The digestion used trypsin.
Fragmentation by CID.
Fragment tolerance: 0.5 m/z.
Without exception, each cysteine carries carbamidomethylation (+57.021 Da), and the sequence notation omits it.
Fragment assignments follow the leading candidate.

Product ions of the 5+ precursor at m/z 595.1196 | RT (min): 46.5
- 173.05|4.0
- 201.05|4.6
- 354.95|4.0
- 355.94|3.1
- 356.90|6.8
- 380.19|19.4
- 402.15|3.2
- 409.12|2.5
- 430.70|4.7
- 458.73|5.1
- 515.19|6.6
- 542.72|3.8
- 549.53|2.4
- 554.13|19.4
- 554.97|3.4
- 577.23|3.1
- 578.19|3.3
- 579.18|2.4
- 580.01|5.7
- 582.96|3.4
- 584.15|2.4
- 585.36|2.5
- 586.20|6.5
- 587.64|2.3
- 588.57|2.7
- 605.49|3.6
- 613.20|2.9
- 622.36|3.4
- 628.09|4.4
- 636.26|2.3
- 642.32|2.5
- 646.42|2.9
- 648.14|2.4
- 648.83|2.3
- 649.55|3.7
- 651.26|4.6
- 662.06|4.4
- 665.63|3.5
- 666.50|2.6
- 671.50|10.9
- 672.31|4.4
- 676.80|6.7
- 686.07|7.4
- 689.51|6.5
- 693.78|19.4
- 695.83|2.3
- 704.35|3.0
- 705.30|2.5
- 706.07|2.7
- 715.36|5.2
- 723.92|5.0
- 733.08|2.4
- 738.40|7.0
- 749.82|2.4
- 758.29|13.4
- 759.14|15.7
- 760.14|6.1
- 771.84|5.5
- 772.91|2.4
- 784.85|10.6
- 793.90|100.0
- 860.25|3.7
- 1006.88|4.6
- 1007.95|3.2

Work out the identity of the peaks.
380.19: y7++
759.14: y7
760.14: y7 isotope
201.05: b2
704.35: b6

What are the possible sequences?
SLNDHHVLLEGTLLKPNMVTPGSENKK (prob. 0.99)

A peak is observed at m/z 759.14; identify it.
Assignment for m/z 759.14: y7, i.e. the last 7 residues (PGSENKK), charge 1+.

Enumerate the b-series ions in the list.
b2 and b6.

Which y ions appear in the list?
y7.

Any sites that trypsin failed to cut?
n = 1; after K26.